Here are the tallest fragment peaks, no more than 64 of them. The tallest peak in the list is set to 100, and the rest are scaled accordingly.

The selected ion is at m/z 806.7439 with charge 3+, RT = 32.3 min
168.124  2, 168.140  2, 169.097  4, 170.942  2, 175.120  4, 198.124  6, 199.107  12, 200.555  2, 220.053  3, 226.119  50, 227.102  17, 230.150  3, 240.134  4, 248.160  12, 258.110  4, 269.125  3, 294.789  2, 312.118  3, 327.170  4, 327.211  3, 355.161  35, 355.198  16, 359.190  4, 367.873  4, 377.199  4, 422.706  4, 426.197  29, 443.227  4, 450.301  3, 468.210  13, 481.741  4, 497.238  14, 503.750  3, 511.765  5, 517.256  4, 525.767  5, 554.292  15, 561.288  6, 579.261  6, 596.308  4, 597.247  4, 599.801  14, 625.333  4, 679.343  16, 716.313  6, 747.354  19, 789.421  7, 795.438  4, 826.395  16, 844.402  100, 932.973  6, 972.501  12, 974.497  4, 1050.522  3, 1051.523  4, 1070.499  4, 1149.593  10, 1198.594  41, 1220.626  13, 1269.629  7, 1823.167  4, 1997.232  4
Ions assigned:
y2 248.160
y3 377.199
y5 579.261
y7 747.354
y8 844.402
y8^2 422.706
y9 972.501
y11 1198.594
y11^2 599.801
y12 1269.629
y18^2 932.973
b2 226.119
b3 355.161
b4 426.197
b5 554.292
b10 1050.522
b10^2 525.767
b11 1149.593
b12 1220.626
y2-H2O 230.150
y3-H2O 359.190
y8-H2O 826.395
b10-NH3^2 517.256
a2 198.124
a3 327.170
internal AP 169.097
internal PE-CO 199.107
internal PE 227.102
internal QE 258.110
internal PEK 355.198
internal PPASD 468.210
internal PQEAA 497.238
internal PQEAAV 596.308
internal PPASDE 597.247
b10 isotope 1051.523
Suggested sequence: PQEAKPQEAAVAPEKPPASDETK
Estimated confidence: very high
Alternative assignments: none in contention
Precursor mass error: +1.0 ppm
Share of listed intensity explained: 82%
From protein: Myristoylated alanine-rich C-kinase substrate (MARCKS, P29966)

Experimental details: Material from Homo sapiens was analysed. Ions fragmented via HCD.